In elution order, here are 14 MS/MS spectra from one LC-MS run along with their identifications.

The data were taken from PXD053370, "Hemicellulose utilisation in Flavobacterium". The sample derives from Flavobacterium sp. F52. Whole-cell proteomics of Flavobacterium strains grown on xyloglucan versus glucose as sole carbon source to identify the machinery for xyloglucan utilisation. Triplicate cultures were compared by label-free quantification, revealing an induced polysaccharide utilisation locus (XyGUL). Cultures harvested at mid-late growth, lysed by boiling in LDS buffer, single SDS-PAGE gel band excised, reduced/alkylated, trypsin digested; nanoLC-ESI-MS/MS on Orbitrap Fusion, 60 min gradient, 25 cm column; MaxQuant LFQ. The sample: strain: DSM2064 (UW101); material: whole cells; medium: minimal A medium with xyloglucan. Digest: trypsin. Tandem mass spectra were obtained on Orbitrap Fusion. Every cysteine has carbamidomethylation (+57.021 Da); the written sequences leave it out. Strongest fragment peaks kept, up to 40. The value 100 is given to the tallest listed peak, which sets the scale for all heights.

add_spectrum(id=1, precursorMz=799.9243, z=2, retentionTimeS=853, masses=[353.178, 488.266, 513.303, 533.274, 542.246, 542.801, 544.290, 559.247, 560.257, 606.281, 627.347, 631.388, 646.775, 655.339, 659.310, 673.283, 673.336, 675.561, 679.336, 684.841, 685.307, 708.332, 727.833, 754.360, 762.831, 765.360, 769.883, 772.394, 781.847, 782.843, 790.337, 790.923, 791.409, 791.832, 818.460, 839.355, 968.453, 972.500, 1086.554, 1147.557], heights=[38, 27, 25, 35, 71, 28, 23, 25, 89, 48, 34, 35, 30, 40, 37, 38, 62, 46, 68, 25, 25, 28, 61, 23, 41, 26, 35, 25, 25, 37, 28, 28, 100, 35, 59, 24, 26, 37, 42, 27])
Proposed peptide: KIVGDNPEDIKNTR 0.90
Matched intensity: 25% | Backbone bonds with an ion: 4 of 13
Ions assigned: 791.409 = precursor-NH3^2+; 679.336 = y12^2+; 1086.554 = y9; 972.500 = y8; 631.388 = y5; 627.347 = b6; 790.923 = precursor-H2O^2+; 968.453 = b9; 513.303 = b5

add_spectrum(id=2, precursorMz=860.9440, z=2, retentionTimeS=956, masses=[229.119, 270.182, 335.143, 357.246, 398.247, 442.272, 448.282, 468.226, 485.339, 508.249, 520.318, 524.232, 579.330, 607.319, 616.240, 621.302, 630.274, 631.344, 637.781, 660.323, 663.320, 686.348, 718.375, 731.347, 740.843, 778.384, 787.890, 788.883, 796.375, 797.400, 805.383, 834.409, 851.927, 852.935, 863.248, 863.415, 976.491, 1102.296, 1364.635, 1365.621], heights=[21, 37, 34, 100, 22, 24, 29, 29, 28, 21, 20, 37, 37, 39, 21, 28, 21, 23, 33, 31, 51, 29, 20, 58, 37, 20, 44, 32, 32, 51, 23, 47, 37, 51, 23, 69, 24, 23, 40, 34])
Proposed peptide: SRNQYEEISEKPLK 0.90
Matched intensity: 22% | Backbone bonds with an ion: 4 of 13
Ions assigned: 357.246 = y3; 731.347 = b12^2+; 787.890 = b13^2+; 1364.635 = b11; 468.226 = b4-H2O; 485.339 = y4

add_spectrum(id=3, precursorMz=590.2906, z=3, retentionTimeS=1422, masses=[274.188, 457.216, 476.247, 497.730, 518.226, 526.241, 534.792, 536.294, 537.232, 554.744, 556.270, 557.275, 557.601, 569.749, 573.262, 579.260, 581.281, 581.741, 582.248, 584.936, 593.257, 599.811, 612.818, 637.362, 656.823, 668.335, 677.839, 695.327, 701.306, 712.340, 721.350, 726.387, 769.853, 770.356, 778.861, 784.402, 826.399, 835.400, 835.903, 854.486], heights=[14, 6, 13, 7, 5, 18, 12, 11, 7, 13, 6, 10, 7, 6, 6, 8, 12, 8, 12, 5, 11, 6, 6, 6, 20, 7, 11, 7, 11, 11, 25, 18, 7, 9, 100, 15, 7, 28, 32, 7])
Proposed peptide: VLDEDEVDKHLSDVR 0.99
Matched intensity: 61% | Backbone bonds with an ion: 9 of 14
Ions assigned: 778.861 = y13^2+; 835.903 = y14^2+ 13C; 835.400 = y14^2+; 721.350 = y12^2+; 656.823 = y11^2+; 726.387 = y6; 274.188 = y2; 476.247 = y4; 534.792 = y9^2+; 701.306 = b6; 712.340 = y12-H2O^2+; 557.275 = y14^3+; 770.356 = y13-NH3^2+; 826.399 = y14-H2O^2+; 769.853 = y13-H2O^2+; 854.486 = y7

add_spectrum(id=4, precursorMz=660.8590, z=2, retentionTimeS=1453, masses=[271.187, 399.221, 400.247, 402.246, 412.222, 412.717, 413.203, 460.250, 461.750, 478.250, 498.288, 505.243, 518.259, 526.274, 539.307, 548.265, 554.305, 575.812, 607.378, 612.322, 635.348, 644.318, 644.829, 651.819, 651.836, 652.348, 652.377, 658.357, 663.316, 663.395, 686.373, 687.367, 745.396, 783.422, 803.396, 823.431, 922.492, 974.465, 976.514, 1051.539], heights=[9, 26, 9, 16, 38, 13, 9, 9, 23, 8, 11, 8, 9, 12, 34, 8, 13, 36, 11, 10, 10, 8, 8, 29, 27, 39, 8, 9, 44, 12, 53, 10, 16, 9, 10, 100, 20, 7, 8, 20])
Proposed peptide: GLVEVHFHNLR 0.99
Matched intensity: 59% | Backbone bonds with an ion: 7 of 10
Ions assigned: 823.431 = y6; 686.373 = y5; 652.348 = precursor-NH3^2+; 412.222 = y6^2+; 575.812 = y9^2+; 539.307 = y4; 399.221 = b4; 461.750 = y7^2+; 922.492 = y7; 1051.539 = y8; 402.246 = y3; 526.274 = y8^2+; 498.288 = b5; 635.348 = b6; 460.250 = b8^2+

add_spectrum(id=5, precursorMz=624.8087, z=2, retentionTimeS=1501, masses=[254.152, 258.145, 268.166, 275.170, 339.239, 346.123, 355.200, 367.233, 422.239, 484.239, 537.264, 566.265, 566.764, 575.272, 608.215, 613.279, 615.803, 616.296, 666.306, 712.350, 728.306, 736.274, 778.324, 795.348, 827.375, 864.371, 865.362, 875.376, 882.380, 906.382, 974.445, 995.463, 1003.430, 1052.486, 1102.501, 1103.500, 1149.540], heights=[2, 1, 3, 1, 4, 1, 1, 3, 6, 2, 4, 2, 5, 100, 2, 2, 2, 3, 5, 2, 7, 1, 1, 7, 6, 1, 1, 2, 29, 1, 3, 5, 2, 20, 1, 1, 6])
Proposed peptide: VPGISEEDFQK 0.99
Matched intensity: 94% | Backbone bonds with an ion: 10 of 10
Ions assigned: 575.272 = y10^2+; 882.380 = y7; 1052.486 = y9; 795.348 = y6; 827.375 = b8; 1149.540 = y10; 422.239 = y3; 666.306 = y5; 566.764 = y10-NH3^2+; 995.463 = y8; 339.239 = a4; 537.264 = y4; 367.233 = b4; 268.166 = internal-PGI; 974.445 = b9; 616.296 = precursor-NH3^2+; 613.279 = internal-PGISEE; 254.152 = b3; 566.265 = y10-H2O^2+; 484.239 = internal-PGISE; 712.350 = b7; 615.803 = precursor-H2O^2+; 275.170 = y2; 865.362 = y7-NH3; 1103.500 = b10 13C; 258.145 = y2-NH3; 1102.501 = b10; 346.123 = internal-SEE; 864.371 = y7-H2O; 778.324 = y6-NH3

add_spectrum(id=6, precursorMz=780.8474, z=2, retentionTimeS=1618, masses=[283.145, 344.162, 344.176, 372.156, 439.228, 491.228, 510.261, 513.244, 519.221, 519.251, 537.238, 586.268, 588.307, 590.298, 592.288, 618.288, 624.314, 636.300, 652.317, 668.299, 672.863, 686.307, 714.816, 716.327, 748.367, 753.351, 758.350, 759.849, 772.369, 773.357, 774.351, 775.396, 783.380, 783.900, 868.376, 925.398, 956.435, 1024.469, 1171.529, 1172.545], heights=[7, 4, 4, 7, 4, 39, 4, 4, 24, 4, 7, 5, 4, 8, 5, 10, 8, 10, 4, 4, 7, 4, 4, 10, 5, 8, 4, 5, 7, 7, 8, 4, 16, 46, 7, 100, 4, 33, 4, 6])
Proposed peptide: EPYFVGDENATYR 0.99
Matched intensity: 53% | Backbone bonds with an ion: 9 of 12
Ions assigned: 925.398 = y8; 1024.469 = y9; 519.221 = b4-H2O; 618.288 = b5-H2O; 716.327 = y12^2+; 636.300 = b5; 753.351 = y6; 624.314 = y5; 868.376 = y7; 537.238 = b4; 372.156 = b3-H2O; 586.268 = y10^2+; 510.261 = y4; 1171.529 = y10; 439.228 = y3

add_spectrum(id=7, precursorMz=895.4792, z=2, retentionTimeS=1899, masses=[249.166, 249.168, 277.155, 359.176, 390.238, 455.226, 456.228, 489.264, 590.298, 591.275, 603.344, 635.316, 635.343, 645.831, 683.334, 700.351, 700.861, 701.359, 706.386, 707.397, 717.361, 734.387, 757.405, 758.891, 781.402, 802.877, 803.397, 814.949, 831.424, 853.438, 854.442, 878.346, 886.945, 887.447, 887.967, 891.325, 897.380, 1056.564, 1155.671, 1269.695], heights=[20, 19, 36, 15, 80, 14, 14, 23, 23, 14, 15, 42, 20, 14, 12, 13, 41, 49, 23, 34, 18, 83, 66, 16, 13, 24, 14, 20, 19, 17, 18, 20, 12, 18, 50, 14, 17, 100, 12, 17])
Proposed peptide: YILMNVPNDKIDAVGK 0.90
Matched intensity: 58% | Backbone bonds with an ion: 6 of 15
Ions assigned: 1056.564 = y10; 734.387 = b6; 390.238 = b3; 757.405 = y14^2+; 701.359 = y13^2+ 13C; 635.316 = b5; 700.861 = y13^2+; 277.155 = b2; 489.264 = y5; 635.343 = y12^2+; 717.361 = b6-NH3; 1269.695 = y12; 359.176 = internal-LMN; 455.226 = internal-PNDK; 700.351 = b12-NH3^2+; 683.334 = internal-PNDKID

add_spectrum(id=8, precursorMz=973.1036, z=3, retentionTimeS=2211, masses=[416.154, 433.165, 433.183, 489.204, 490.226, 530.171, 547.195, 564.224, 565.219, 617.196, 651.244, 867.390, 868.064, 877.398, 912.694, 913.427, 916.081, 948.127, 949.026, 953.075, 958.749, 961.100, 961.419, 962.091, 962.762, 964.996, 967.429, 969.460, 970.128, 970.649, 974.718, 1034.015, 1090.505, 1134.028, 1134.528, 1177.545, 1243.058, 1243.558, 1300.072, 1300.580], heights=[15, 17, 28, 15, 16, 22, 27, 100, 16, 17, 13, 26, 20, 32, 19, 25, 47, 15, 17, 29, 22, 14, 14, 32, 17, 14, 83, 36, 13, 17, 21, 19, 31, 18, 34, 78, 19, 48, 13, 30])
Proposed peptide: GNFNMSSNQLAVDDFMTSGEPAKAEEK 0.90
Matched intensity: 60% | Backbone bonds with an ion: 8 of 26
Ions assigned: 564.224 = b5; 967.429 = precursor-NH3^3+; 1177.545 = y22^2+; 1243.558 = y23^2+ 13C; 916.081 = y25^3+; 969.460 = y18^2+; 1134.528 = y21^2+ 13C; 877.398 = y16^2+; 1090.505 = y20^2+; 1300.580 = y24^2+ 13C; 433.183 = b4; 547.195 = b5-NH3; 1243.058 = y23^2+; 1134.028 = y21^2+; 416.154 = b4-NH3; 651.244 = b6; 1300.072 = y24^2+

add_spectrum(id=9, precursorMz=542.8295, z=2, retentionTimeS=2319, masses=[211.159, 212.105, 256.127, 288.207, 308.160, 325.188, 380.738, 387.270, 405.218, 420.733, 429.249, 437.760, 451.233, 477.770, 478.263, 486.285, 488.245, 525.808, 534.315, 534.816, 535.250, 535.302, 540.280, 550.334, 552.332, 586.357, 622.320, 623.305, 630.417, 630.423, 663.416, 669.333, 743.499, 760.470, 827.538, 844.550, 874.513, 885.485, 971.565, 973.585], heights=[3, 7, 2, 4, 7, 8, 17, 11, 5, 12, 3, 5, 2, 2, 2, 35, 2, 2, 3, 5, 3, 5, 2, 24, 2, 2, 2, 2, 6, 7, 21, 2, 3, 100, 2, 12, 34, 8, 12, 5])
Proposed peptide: LPNPLYVIR 0.99
Matched intensity: 73% | Backbone bonds with an ion: 6 of 8
Ions assigned: 760.470 = y6; 486.285 = y8^2+; 874.513 = y7; 550.334 = y4; 663.416 = y5; 380.738 = y6^2+; 971.565 = y8; 387.270 = y3; 325.188 = b3; 308.160 = b3-NH3; 437.760 = y7^2+; 534.315 = precursor-NH3^2+; 429.249 = y7-NH3^2+; 477.770 = y8-NH3^2+; 586.357 = internal-PLYVI

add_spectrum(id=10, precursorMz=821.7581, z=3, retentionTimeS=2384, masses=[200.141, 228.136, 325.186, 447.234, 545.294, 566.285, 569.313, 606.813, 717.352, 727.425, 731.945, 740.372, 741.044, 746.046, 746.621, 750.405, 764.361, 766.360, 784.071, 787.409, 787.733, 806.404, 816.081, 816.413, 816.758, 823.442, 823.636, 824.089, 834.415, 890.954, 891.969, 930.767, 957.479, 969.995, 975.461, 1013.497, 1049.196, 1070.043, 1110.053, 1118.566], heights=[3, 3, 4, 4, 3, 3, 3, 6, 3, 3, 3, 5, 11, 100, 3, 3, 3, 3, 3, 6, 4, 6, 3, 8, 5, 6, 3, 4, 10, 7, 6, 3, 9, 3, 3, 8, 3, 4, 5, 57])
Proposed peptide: NIPLNMLGGVGVHHYSVIDWNK 0.90
Matched intensity: 66% | Backbone bonds with an ion: 6 of 21
Ions assigned: 746.046 = y20^3+; 1118.566 = y20^2+; 834.415 = y15^2+; 816.413 = precursor-NH3^3+ 13C; 1013.497 = y18^2+; 890.954 = y16^2+; 1110.053 = y20-NH3^2+; 1070.043 = y19^2+; 325.186 = b3; 447.234 = y3; 228.136 = b2; 816.081 = precursor-NH3^3+; 200.141 = a2; 569.313 = internal-PLNML

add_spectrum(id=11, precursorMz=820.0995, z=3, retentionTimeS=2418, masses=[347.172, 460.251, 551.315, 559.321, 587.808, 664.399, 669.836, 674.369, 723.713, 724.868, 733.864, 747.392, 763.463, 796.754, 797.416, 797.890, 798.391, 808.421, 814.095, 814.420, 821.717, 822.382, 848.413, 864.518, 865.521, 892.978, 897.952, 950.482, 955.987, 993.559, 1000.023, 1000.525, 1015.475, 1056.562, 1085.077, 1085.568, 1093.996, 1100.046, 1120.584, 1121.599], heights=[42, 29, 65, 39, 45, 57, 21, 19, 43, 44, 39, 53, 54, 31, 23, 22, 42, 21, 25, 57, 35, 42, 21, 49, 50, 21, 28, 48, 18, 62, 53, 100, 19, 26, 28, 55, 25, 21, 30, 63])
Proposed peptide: AFAGLVDKEKDYQETVISGFLK 0.99
Matched intensity: 78% | Backbone bonds with an ion: 14 of 21
Ions assigned: 1000.525 = y17^2+ 13C; 551.315 = y5; 1121.599 = y10; 993.559 = y9; 664.399 = y6; 814.420 = precursor-NH3^3+; 763.463 = y7; 1000.023 = y17^2+; 747.392 = y20^3+; 865.521 = y8 13C; 864.518 = y8; 950.482 = y16^2+; 587.808 = b11^2+; 724.868 = b13-NH3^2+; 723.713 = y19^3+; 798.391 = b14^2+ 13C; 347.172 = b4; 559.321 = b6; 1120.584 = y20^2+; 460.251 = b5; 897.952 = b16^2+; 1085.077 = y19^2+; 1056.562 = y18^2+; 814.095 = precursor-H2O^3+; 797.890 = b14^2+; 1100.046 = b20^2+; 848.413 = b15^2+; 892.978 = y15^2+

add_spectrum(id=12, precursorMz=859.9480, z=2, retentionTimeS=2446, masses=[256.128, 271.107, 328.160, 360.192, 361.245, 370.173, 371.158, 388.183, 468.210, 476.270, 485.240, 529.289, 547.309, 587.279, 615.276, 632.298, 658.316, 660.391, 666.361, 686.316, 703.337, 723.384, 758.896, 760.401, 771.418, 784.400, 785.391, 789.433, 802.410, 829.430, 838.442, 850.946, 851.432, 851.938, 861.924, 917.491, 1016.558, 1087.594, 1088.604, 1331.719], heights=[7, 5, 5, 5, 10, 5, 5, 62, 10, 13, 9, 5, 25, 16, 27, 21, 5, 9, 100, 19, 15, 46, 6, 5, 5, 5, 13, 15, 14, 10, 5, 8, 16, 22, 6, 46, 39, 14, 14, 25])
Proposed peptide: TTANPFAVQEIADTLK 0.99
Matched intensity: 91% | Backbone bonds with an ion: 12 of 15
Ions assigned: 666.361 = y12^2+; 388.183 = b4; 723.384 = y13^2+; 917.491 = y8; 1016.558 = y9; 615.276 = b6-NH3; 1331.719 = y12; 547.309 = y5; 851.938 = precursor-NH3^2+ 13C; 632.298 = b6; 686.316 = b7-NH3; 851.432 = precursor-NH3^2+; 789.433 = y7; 703.337 = b7; 802.410 = b8; 1087.594 = y10; 1088.604 = y10 13C; 476.270 = y4; 785.391 = b8-NH3; 361.245 = y3; 468.210 = b5-NH3; 485.240 = b5; 660.391 = y6; 850.946 = precursor-H2O^2+; 256.128 = b3-H2O; 758.896 = y14^2+; 370.173 = b4-H2O; 771.418 = y7-H2O; 784.400 = b8-H2O; 529.289 = y5-H2O; 371.158 = b4-NH3

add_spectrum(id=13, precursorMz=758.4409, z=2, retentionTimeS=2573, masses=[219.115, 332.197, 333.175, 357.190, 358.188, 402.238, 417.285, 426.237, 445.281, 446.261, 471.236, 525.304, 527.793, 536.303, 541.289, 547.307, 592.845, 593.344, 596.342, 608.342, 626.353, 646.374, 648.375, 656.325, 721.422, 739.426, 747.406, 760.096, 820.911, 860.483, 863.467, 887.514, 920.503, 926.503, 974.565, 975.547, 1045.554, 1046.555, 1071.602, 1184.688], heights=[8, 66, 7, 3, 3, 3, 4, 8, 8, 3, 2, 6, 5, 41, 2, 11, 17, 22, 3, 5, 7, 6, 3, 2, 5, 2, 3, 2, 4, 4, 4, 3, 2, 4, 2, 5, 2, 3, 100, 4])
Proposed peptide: AFLLPSQLVTIADK 0.99
Matched intensity: 83% | Backbone bonds with an ion: 8 of 13
Ions assigned: 1071.602 = y10; 332.197 = b3; 536.303 = y10^2+; 593.344 = y11^2+ 13C; 592.845 = y11^2+; 547.307 = y5; 445.281 = b4; 219.115 = b2; 426.237 = internal-LPSQ; 333.175 = y3; 626.353 = internal-PSQLVT; 525.304 = internal-PSQLV; 646.374 = y6; 527.793 = y10-NH3^2+; 1184.688 = y11; 417.285 = a4; 446.261 = y4; 887.514 = y8

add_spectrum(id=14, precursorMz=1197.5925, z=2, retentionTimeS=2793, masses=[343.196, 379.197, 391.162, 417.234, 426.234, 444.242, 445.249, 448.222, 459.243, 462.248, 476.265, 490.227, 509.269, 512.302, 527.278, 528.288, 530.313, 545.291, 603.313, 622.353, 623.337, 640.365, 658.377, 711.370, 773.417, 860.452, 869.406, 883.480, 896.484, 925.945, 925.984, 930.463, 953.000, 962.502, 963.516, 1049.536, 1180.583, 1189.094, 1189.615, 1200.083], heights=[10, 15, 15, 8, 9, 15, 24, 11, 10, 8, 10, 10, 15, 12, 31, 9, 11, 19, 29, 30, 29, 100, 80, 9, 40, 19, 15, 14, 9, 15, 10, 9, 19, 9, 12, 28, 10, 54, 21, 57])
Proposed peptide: QTITTLPGASFFDSAFSFGMIR 0.85
Matched intensity: 45% | Backbone bonds with an ion: 7 of 21
Ions assigned: 640.365 = b6-H2O; 658.377 = b6; 1189.094 = precursor-NH3^2+; 527.278 = b5-H2O; 623.337 = y5; 545.291 = b5; 444.242 = b4; 883.480 = b9; 459.243 = y4-NH3; 476.265 = y4; 343.196 = b3; 426.234 = b4-H2O; 417.234 = internal-TITT
Likely interfering peptide: GADVFIGLSSGDILSPEMLLTMK (2+, m/z 1197.62): 379.197 = y3; 490.227 = b5; 603.313 = b6; 773.417 = b8; 860.452 = b9; 962.502 = y8; 1049.536 = y9